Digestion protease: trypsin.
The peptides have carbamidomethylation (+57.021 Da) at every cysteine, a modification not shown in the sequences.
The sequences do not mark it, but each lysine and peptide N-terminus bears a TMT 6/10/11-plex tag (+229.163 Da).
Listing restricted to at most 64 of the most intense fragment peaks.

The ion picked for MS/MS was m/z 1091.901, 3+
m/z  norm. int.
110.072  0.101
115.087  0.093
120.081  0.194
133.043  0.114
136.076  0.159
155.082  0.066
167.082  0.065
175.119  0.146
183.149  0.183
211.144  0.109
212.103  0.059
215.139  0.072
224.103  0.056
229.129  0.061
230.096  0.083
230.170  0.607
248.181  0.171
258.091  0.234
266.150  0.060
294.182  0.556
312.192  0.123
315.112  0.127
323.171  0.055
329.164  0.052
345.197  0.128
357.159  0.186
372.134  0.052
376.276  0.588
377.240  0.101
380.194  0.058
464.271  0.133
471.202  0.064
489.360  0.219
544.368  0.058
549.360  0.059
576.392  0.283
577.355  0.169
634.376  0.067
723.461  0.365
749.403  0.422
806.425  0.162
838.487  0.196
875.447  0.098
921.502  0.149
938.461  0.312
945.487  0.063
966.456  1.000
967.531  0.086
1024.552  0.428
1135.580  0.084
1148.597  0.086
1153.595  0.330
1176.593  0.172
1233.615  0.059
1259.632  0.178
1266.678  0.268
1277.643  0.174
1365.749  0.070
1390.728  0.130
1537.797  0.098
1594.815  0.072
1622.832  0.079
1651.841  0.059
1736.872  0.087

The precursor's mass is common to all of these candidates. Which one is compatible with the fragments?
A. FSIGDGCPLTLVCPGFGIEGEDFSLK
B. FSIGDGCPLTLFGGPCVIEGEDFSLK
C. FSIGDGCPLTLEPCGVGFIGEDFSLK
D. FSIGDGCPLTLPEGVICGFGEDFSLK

Which one? B, FSIGDGCPLTLFGGPCVIEGEDFSLK. Matches among the b and y ions: 19 for A, 25 for B, 17 for C and 17 for D.

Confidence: probable
Ions assigned: {"b7": 966.456, "whole tag": 230.170, "y1": 376.276, "int(PLT-18)": 294.182, "y7": 1024.552, "b5": 749.403, "y4": 723.461, "y8": 1153.595, "a7": 938.461, "y3": 576.392, "y9": 1266.678, "int(CP)": 258.091, "y2": 489.360, "y5": 838.487, "imm F": 120.081, "int(PCV)": 357.159, "int(PL-28)": 183.149, "b10-18": 1259.632, "b10": 1277.643, "b9": 1176.593, "b3": 577.355, "b6": 806.425, "b2": 464.271, "b11": 1390.728, "int(GCP)": 315.112, "int(PLT)": 312.192, "imm C(cam)": 133.043, "int(PL)": 211.144, "b1": 377.240, "b12": 1537.797, "y14": 1736.872, "y6": 967.531, "a9": 1148.597, "y8-18": 1135.580, "int(CP-28)": 230.096, "y12": 1622.832, "int(LT)": 215.139, "b13": 1594.815, "y10": 1365.749, "b4": 634.376, "int(GP)": 155.082, "a3": 549.360, "b14": 1651.841, "int(GGP)": 212.103, "int(GGPC)": 372.134}